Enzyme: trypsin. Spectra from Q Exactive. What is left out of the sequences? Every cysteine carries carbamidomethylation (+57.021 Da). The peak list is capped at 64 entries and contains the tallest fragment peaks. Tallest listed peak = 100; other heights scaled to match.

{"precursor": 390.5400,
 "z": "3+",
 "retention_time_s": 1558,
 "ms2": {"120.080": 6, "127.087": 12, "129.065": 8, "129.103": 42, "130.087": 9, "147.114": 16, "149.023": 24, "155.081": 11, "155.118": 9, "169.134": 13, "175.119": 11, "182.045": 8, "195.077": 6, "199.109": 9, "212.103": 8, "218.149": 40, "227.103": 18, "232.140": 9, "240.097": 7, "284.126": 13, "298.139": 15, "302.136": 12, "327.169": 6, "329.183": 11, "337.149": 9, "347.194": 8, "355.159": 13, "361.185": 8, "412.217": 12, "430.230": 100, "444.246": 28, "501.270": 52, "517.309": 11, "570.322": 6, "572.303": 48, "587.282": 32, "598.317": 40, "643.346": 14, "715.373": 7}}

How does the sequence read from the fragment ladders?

The precursor at m/z 390.5400, charge 3+, has a neutral mass of 1168.598 Da.

Beginning at water plus a proton (19.018), read the y ions from the C-terminus:
y1 147.114: +128.096 = K
y2 218.149: +71.035 = A
y3 347.194: +129.045 = E
y4 444.246: +97.052 = P
y5 501.270: +57.024 = G
y6 572.303: +71.033 = A
y7 643.346: +71.043 = A
Between the last y ion and the whole peptide (MH+): 526.26 = an unresolved gap

Series: b; read from: N-terminus; start: a proton (1.007):
b? 430.230: +429.223 = an unresolved gap
b? 598.317: +168.087 = tentatively A + P, order unknown

Across the two ladders, b 430.230 to the complement of y 643.346: 97.04 = P

Partial sequence: [429.223 Da]PAAGPEAK.

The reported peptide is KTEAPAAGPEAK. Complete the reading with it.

429.223 = KTEA (calculated 429.222)
Whole peptide: calculated 1168.609 Da, measured 1168.598.

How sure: good, 90%
Peak assignments:
m/z 127.087: internal GP-CO
m/z 129.065: internal AG
m/z 129.103: y1-H2O
m/z 130.087: y1-NH3
m/z 147.114: y1
m/z 155.081: internal GP
m/z 199.109: internal PE-CO
m/z 218.149: y2
m/z 227.103: internal PE
m/z 284.126: internal GPE
m/z 298.139: internal EAP
m/z 302.136: internal TEA
m/z 329.183: y3-H2O
m/z 347.194: y3
m/z 355.159: internal AGPE
m/z 412.217: b9 2+
m/z 430.230: b4
m/z 444.246: y4
m/z 501.270: y5
m/z 570.322: a6
m/z 572.303: y6
m/z 598.317: b6
m/z 643.346: y7